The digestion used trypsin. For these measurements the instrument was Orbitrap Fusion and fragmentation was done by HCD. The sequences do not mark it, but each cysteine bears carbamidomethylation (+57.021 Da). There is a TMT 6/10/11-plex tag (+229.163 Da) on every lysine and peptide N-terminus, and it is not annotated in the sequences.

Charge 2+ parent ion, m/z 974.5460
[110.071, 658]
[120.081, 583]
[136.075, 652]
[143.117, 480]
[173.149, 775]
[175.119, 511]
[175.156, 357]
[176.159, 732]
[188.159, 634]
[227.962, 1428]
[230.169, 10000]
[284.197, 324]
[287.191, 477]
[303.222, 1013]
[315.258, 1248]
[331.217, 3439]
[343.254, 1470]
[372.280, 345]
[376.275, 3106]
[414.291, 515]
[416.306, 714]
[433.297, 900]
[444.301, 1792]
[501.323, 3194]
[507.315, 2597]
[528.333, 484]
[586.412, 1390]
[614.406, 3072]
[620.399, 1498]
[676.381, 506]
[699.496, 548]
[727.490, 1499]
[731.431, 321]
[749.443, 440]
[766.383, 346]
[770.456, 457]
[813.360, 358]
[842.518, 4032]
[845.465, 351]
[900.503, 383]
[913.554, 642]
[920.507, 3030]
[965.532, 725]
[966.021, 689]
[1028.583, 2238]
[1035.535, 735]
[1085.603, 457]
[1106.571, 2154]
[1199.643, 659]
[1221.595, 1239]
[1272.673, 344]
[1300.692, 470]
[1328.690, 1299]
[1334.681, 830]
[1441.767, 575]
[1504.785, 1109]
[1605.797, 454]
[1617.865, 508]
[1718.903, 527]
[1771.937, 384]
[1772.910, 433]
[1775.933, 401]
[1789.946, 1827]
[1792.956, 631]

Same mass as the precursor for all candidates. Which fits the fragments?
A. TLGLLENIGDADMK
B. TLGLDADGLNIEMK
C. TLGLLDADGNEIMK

The answer is TLGLLDADGNEIMK, option C. Matched b and y ions per candidate: 12 for A, 13 for B and 23 for C.

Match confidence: very strong, 99%
Ions assigned: {"230.169": "intact tag", "284.197": "internal-LGL", "303.222": "a1", "331.217": "b1", "376.275": "y1", "416.306": "a2", "444.301": "b2", "501.323": "b3", "507.315": "y2", "586.412": "a4", "614.406": "b4", "620.399": "y3", "699.496": "a5", "727.490": "b5", "731.431": "y4-18", "749.443": "y4", "842.518": "b6", "913.554": "b7", "920.507": "y6", "965.532": "p-18(2+)", "966.021": "p-17(2+)", "1028.583": "b8", "1035.535": "y7", "1085.603": "b9", "1106.571": "y8", "1199.643": "b10", "1221.595": "y9", "1300.692": "a11", "1328.690": "b11", "1334.681": "y10", "1441.767": "b12", "1504.785": "y12", "1617.865": "y13"}